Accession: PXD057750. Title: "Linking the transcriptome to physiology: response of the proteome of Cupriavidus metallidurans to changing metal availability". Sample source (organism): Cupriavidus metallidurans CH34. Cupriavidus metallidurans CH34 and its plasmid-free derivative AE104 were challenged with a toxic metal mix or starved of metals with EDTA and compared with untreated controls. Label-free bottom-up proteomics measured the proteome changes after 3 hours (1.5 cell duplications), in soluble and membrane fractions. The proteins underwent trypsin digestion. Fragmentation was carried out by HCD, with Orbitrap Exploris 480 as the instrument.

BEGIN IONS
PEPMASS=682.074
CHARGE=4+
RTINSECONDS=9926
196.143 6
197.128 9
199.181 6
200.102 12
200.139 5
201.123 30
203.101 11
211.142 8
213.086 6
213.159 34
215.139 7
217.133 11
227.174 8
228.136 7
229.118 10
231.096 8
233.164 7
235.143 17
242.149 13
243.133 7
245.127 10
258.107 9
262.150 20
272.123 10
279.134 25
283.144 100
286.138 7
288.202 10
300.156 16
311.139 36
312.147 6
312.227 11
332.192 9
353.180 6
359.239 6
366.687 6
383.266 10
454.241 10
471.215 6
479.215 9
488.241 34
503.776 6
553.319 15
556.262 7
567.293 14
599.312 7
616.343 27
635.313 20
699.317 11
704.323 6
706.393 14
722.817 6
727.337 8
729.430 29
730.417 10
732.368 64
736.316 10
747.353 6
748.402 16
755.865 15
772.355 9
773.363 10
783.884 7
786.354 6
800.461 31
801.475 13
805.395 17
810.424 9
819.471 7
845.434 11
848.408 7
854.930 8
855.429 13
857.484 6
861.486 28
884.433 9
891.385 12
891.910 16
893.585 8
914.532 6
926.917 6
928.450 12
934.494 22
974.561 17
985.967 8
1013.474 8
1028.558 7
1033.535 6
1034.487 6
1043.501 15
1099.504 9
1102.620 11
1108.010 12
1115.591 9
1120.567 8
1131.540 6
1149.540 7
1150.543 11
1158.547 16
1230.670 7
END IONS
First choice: FYVTEDDFVVLASEAGVLPFPESR with a calcium ion in place of two protons (+37.947 Da) (unlocalised) (highly likely)
Protein match: Glutamate synthase [NADPH] large chain (gltB, Q1LI91)
Position in protein: 432-455
Organism: Cupriavidus metallidurans
Interpreted peaks: 228.14 = internal AGV | 245.13 = y2-NH3 | 262.15 = y2 | 283.14 = a2 | 311.14 = b2 | 312.23 = internal VVL | 366.69 = y6 2+ | 383.27 = internal VVLA | 471.22 = y4-NH3 | 488.24 = y4 | 635.31 = y5 | 699.32 = y13 2+ | 732.37 = y6 | 747.35 = y14-NH3 2+ | 755.87 = y14 2+ | 805.40 = y15 2+ | 854.93 = y16 2+ | 855.43 = y16 2+ 13C | 928.45 = y17 2+ | 985.97 = y18 2+ | 1034.49 = y19-H2O 2+ | 1043.50 = y19 2+ | 1099.50 = y20-NH3 2+ | 1108.01 = y20 2+ | 1149.54 = y21-H2O 2+ | 1158.55 = y21 2+